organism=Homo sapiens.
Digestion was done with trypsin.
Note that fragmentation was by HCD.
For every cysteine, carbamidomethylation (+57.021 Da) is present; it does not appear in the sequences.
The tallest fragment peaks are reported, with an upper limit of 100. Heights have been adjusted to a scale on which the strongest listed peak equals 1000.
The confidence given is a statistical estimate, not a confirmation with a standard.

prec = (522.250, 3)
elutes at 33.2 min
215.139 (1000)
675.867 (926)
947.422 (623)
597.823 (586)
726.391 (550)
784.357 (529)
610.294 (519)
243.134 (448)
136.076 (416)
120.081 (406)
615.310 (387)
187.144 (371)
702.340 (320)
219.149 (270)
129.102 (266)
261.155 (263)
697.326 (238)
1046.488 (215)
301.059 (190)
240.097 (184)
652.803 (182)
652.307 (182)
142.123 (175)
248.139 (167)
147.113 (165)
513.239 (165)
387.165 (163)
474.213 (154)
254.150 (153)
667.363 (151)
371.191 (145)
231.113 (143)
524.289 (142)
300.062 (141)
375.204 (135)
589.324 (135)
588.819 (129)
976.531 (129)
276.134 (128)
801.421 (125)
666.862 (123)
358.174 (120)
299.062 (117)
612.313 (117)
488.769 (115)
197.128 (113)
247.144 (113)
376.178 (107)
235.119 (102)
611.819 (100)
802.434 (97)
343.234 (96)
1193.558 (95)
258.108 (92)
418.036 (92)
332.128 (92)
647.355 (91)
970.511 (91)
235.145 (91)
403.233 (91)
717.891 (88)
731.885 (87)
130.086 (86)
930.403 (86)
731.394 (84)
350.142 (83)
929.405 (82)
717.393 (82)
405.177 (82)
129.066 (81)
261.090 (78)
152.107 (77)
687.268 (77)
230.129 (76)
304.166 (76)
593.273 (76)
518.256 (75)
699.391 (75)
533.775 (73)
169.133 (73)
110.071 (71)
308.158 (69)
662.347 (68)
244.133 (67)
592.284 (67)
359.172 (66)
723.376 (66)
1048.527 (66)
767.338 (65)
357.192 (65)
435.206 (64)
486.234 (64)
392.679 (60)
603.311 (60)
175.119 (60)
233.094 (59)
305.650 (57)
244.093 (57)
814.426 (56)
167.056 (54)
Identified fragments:
ion	m/z
y(1)	147.11
y(2)	261.16
y(3)	376.18
y(4)	513.24
y(5)	610.29
y(5)^2+	305.65
y(6)	697.33
y(7)	784.36
y(7)^2+	392.68
y(8)	947.42
y(8)^2+	474.21
y(9)	1046.49
y(10)	1193.56
b(2)	243.13
b(3)	371.19
b(4)	518.26
y(1)-H2O	129.10
y(1)-NH3	130.09
y(3)-H2O	358.17
y(5)-H2O	592.28
y(5)-NH3	593.27
y(7)-NH3	767.34
y(8)-H2O	929.41
y(11)-NH3^2+	652.80
a(2)	215.14
int. FV-CO	219.15
int. PH	235.12
int. EQ-H2O	240.10
int. FV	247.14
int. QF-CO	248.14
int. EQ	258.11
int. QF	276.13
int. PHD	350.14
int. QFV	375.20
int. EQF-H2O	387.17
int. EQF	405.18
imm(H)	110.07
imm(F)	120.08
imm(Y)	136.08
y(8)-H2O 13C	930.40
Assignment: IEQFVYSSPHDNK with an M+1 precursor (0.90)
Mods: none
Molecular formula: C70H102N18O23
Intensity explained: 50%
Bond coverage: 11 of 12
Precursor neutral mass: 1563.728 Da (M+1 peak)
Stretches of unproven order: I1-E2